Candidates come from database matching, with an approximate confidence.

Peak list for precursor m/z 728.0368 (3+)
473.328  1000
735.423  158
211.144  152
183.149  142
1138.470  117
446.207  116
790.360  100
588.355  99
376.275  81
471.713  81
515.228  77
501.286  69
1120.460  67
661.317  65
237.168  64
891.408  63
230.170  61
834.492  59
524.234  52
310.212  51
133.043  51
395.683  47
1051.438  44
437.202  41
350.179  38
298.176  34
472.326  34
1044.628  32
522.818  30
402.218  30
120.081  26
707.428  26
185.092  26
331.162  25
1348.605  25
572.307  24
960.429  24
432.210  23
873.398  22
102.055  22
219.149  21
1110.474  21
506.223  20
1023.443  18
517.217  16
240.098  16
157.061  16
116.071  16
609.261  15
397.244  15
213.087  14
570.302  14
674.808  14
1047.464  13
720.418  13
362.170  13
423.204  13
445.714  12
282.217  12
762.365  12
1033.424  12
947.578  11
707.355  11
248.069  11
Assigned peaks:
mz,ion
376.275,y1
473.328,y2
237.168,y2++
588.355,y3
735.423,y4
834.492,y5
947.578,y6
1044.628,y7
522.818,y7++
402.218,b2
501.286,b3
661.317,b4
790.360,b5
891.408,b6
1051.438,b7
1138.470,b8
1348.605,b10
873.398,b6-H2O
1033.424,b7-H2O
1120.460,b8-H2O
762.365,a5
1023.443,a7
1110.474,a8
183.149,int. PL-CO
185.092,int. SP
211.144,int. PL
213.087,int. DP
248.069,int. C(+57.02)S
298.176,int. SPL
310.212,int. PLV
362.170,int. VFD
397.244,int. SPLV
572.307,int. PLVFD
102.055,immonium E
120.081,immonium F
133.043,immonium C(cam)
230.170,tag ion
What it could be:
* (+229.16)-GDVC(+57.02)ETC(+57.02)SPLVFDPK(+229.16) (0.99)
Modified residues: a TMT 6/10/11-plex tag on the N-terminus, carbamidomethylation on C4, carbamidomethylation on C7 and a TMT 6/10/11-plex tag on K15
Formula: C89[13C]8H154N20[15N]2O30S2
Mass error: +1.6 ppm
Share of listed intensity explained: 78%
Organism: Oceanidesulfovibrio marinus
Residues the ladder does not order: G1-D2

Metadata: The sample derives from Oceanidesulfovibrio marinus. Recorded for this sample: run type: fraction series; strain: CS1; material: cells. Digestion: trypsin. Fragment spectra were generated by HCD and measured on Q Exactive Plus.